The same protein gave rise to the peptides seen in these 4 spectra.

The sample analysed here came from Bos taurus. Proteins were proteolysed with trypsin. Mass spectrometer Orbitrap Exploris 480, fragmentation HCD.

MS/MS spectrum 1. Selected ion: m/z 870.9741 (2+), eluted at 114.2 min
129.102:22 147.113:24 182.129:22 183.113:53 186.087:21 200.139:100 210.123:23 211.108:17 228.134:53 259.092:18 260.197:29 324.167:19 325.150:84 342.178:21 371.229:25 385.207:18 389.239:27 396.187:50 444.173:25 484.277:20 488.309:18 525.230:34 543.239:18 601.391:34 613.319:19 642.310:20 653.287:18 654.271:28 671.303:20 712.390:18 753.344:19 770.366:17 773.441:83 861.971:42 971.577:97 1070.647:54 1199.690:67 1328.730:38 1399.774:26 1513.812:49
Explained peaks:
ion	m/z
y1	147.113
y2	260.197
y3	389.239
y4	488.309
y5	601.391
y7	773.441
y9	971.577
y10	1070.647
y11	1199.690
y12	1328.730
y13	1399.774
y14	1513.812
b2	228.134
b3	342.178
b6	671.303
b7	770.366
y1-H2O	129.102
y3-H2O	371.229
b2-H2O	210.123
b2-NH3	211.108
b3-H2O	324.167
b3-NH3	325.150
b4-NH3	396.187
b5-NH3	525.230
b6-H2O	653.287
b6-NH3	654.271
b7-NH3	753.344
a2	200.139
parent-H2O²⁺	861.971
int. NA	186.087
int. EE	259.092
int. VGDL	385.207
int. NAEE	444.173
Suggested sequence: QVNAEEVVVGDLVEIK (very strong)

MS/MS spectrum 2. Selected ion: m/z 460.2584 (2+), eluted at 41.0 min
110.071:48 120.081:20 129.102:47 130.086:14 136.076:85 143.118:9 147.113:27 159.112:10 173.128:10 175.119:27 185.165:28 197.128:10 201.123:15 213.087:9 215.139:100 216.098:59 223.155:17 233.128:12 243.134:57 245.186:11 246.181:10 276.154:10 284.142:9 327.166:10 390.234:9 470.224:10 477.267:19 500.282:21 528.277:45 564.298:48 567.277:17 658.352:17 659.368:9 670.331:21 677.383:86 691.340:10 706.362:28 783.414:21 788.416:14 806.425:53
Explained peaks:
ion	m/z
y1	147.113
y2	246.181
y4	390.234
y5	477.267
y6	564.298
y7	677.383
y8	806.425
b2	243.134
y1-H2O	129.102
y1-NH3	130.086
y7-H2O	659.368
y8-H2O	788.416
a2	215.139
int. LS-CO	173.128
int. LS	201.123
Suggested sequence: IELSSGSVK (very strong)

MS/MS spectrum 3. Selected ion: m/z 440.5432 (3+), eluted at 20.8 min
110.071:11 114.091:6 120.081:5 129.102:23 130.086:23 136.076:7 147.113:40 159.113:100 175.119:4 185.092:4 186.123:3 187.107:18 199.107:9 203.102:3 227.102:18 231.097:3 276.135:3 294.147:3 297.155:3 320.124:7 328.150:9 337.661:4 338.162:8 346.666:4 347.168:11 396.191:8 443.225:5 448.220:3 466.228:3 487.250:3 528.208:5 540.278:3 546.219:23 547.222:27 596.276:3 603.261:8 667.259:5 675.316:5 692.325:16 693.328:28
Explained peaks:
ion	m/z
y1	147.113
y2	294.147
y5	667.259
b2	186.123
b4	443.225
b5	540.278
y1-H2O	129.102
y1-NH3	130.086
y2-H2O	276.135
y5-CH4SO	603.261
b3-H2O	297.155
Suggested sequence: GKEQPLDEEM[+15.9949]K (very strong)

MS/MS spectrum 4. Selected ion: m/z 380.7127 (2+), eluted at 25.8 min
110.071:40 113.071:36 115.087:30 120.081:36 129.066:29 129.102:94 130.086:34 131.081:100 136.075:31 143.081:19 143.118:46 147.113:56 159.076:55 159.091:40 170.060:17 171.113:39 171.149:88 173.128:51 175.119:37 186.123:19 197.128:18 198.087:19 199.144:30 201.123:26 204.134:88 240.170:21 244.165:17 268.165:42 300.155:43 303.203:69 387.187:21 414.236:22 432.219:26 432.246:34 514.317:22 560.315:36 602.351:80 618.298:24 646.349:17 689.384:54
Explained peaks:
ion	m/z
y1	147.113
y2	204.134
y3	303.203
y4	432.246
y6	602.351
y7	689.384
b2	159.076
y1-H2O	129.102
y1-NH3	130.086
y2-H2O	186.123
y4-H2O	414.236
b3-H2O	198.087
a2	131.081
int. GLE	300.155
int. SGLE	387.187
Suggested sequence: ASGLEVGK (very strong)

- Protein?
  Sodium/potassium-transporting ATPase subunit alpha (ATP1A3, F1MR06).

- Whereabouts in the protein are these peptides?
  QVNAEEVVVGDLVEIK (183-198), ASGLEVGK (278-285), IELSSGSVK (464-472), GKEQPLDEEMK (529-539).

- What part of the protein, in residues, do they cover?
  4% of the sequence (44 out of 1047 residues).